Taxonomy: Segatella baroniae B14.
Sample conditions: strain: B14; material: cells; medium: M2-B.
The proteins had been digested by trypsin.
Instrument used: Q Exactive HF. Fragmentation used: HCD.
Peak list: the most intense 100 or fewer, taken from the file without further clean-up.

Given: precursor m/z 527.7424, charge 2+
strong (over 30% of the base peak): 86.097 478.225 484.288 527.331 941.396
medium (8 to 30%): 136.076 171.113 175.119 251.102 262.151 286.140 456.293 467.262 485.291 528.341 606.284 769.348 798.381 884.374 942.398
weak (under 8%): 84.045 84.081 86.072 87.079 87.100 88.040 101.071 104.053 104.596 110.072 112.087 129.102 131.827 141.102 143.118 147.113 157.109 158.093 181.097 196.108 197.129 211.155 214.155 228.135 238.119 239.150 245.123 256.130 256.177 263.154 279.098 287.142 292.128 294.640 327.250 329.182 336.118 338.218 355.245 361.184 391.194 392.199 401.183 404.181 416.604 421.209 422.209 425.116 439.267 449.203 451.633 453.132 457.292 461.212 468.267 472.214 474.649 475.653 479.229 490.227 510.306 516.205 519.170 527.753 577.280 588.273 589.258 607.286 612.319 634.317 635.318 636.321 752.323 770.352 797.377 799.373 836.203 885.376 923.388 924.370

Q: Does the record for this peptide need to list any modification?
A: No modifications to list.

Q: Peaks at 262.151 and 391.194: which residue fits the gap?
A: The separation is 129.043, consistent with glutamate (E) at residue mass 129.043.

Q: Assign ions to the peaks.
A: y1 = 175.119 | y2 = 262.151 | y3 = 391.194 | y4 = 478.225 | y5 = 606.284 | y6 = 769.348 | y7 = 884.374 | y8 = 941.396 | b2 = 171.113 | b3 = 286.140 | b4 = 449.203 | y1-H2O = 157.109 | y1-NH3 = 158.093 | y2-NH3 = 245.123 | y5-H2O = 588.273 | y5-NH3 = 589.258 | y5-H2O++ = 294.640 | y6-NH3 = 752.323 | y8-H2O = 923.388 | y8-NH3 = 924.370 | a2 = 143.118 | a4 = 421.209 | int. DY-CO = 251.102 | int. DY = 279.098 | int. YQ = 292.128 | int. GDY = 336.118 | imm E-H2O = 84.045 | imm L/I = 86.097 | imm D = 88.040 | imm Q = 101.071 | imm R-NH3 = 112.087 | imm Y = 136.076 | imm L/I isotope = 87.100 | y2 isotope = 263.154 | b3 isotope = 287.142 | y3 isotope = 392.199 | a4 isotope = 422.209 | y4 isotope = 479.229 | y5 isotope = 607.286 | y6 isotope = 770.352 | y7 isotope = 885.376 | y8 isotope = 942.398

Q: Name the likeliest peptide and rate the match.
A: LGDYQSESR (confident, 99%)

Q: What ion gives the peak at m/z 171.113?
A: Identity of m/z 171.113: b2 - the first 2 residues (LG), charge 1+.

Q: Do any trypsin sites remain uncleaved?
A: Zero.

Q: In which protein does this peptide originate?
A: Tetratricopeptide repeat domain protein (PBR_2764, D8DZ51), residues 65 to 73.